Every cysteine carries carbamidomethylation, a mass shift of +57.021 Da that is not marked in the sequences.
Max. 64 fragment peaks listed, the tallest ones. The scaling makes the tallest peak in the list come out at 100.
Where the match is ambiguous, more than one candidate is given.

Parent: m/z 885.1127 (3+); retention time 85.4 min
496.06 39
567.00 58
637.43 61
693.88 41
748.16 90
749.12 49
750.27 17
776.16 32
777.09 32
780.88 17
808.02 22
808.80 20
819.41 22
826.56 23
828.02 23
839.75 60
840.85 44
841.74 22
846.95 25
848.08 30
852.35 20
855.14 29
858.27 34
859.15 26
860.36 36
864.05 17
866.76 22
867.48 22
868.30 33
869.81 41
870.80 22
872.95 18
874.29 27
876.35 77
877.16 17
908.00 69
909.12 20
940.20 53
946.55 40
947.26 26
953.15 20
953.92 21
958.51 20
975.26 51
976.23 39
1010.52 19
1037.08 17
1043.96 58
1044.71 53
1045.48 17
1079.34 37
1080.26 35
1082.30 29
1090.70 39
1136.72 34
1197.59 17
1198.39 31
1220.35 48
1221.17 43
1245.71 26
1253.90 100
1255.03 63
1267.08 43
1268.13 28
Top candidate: VNPANAPLVVGQLLDDECPEDFIK (prob. 90%)
Elemental formula: C117H185N29O39S | Precursor error: +2.2 ppm | Bond coverage: 13 of 23 | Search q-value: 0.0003 | Neutral mass: 2652.316 Da | Residues whose order the peaks leave open: V1-N2, P3-A4, P7-V9, G11-L13, P19-F22
Identified fragments:
748.16  y6
908.00  y7
1037.08  y8
1267.08  y10
839.75  y14^2
1043.96  y18^2
1079.34  y19^2
1136.72  y20^2
1220.35  y22^2
496.06  b5
567.00  b6
876.35  b9
975.26  b10
637.43  b13^2
693.88  b14^2
953.15  b18^2
1197.59  b22^2
1253.90  b23^2
749.12  y6 M+1
877.16  b9 M+1
909.12  y7 M+1
976.23  b10 M+1
1268.13  y10 M+1

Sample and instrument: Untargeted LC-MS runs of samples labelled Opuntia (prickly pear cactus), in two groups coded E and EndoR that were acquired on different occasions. Protease used: trypsin. Fragmentation technique: CID. Expect fragment mass errors of up to 0.5 m/z.